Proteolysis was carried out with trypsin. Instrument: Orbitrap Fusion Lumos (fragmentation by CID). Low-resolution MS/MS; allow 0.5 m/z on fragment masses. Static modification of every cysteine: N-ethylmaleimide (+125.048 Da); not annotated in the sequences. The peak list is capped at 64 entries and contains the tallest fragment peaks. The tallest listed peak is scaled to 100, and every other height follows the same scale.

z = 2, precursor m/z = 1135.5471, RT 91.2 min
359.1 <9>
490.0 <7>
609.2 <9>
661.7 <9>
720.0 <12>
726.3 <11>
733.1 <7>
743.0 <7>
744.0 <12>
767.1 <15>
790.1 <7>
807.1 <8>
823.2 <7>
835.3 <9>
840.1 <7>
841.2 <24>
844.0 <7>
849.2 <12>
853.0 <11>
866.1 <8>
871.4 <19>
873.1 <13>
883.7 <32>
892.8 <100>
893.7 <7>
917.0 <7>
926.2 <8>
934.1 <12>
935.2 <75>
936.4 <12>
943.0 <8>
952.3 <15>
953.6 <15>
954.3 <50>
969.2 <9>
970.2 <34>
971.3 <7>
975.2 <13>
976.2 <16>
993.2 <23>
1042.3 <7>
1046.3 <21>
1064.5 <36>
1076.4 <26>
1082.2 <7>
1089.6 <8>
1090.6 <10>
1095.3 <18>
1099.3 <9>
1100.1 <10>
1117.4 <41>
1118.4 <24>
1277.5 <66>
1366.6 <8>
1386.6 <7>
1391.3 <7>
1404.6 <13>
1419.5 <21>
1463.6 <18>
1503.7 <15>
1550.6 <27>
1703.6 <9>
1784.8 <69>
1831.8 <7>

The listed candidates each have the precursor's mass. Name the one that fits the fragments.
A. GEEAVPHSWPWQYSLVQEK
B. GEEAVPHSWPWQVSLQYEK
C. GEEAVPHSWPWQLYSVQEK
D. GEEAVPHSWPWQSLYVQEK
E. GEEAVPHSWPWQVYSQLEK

Option B.

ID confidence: firm
Peak assignments: y10 = 1277.5 | y11 = 1463.6 | y12 = 1550.6 | y14 = 1784.8 | y14^2 = 892.8 | y17^2 = 1042.3 | b8 = 807.1 | b9 = 993.2 | b12 = 1404.6 | b13 = 1503.7 | b15 = 1703.6 | b16 = 1831.8 | y7-NH3 = 849.2 | y13-H2O^2 = 835.3 | b9-H2O = 975.2 | b12-H2O = 1386.6 | a4 = 359.1